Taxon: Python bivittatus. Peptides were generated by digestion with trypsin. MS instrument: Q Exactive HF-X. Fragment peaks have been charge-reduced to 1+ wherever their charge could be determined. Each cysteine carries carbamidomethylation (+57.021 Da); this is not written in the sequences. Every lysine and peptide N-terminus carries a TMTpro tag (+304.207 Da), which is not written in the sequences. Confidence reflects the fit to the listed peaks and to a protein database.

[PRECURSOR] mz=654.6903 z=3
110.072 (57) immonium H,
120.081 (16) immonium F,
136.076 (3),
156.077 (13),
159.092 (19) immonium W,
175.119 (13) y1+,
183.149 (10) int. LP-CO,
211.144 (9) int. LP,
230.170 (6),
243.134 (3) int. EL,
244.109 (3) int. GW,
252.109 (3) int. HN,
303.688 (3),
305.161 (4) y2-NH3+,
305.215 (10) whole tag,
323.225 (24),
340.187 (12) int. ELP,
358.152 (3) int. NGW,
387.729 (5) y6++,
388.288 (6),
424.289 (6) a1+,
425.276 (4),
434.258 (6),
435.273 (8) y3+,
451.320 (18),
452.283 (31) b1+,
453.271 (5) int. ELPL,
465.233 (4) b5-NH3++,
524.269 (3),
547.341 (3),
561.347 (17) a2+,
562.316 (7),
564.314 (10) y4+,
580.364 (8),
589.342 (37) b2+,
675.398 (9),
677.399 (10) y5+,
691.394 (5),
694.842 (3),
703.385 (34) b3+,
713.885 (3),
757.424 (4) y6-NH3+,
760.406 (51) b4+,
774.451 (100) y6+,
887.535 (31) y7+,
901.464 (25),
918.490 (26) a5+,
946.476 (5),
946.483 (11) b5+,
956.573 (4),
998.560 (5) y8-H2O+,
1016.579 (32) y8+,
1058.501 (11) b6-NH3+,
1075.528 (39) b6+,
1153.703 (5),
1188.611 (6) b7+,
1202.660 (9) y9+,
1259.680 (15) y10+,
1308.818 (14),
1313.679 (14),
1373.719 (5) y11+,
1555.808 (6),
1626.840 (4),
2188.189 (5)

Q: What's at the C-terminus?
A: Arginine (R)

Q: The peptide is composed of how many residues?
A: The peptide is 13 residues long.

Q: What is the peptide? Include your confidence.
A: FHNGWELPLEIFR
Est. probability: 0.99
Other possibilities: none

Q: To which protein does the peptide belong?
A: Epidermal growth factor receptor kinase substrate 8-like protein 2 (EPS8L2, A0A9F5N610), residues 375 to 387.